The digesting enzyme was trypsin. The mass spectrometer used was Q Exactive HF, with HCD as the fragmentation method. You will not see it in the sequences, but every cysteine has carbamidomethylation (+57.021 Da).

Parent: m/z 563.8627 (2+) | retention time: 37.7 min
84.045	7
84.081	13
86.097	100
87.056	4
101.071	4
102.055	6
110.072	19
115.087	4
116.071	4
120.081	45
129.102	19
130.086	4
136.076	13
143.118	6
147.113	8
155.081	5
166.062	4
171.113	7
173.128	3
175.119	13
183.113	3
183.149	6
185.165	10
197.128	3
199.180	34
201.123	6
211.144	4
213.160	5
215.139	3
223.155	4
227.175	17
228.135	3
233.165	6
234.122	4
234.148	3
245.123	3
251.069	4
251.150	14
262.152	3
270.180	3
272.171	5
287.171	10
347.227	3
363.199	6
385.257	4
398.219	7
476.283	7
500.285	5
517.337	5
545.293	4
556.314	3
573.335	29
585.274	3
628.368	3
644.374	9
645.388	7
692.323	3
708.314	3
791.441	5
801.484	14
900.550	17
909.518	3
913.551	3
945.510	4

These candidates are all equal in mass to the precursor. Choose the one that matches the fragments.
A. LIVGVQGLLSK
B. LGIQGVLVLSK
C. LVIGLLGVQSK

(A)

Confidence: very strong
Peak assignments: immonium Q-NH3 (84.045) | immonium K-NH3 (84.081) | immonium L/I (86.097) | immonium Q (101.071) | y1-H2O+ (129.102) | y1-NH3+ (130.086) | y1+ (147.113) | a2+ (199.180) | b2+ (227.175) | y2+ (234.148) | internal IVG (270.180) | y3+ (347.227) | y5+ (517.337) | y6-NH3+ (628.368) | y6+ (645.388) | y8+ (801.484) | y9+ (900.550)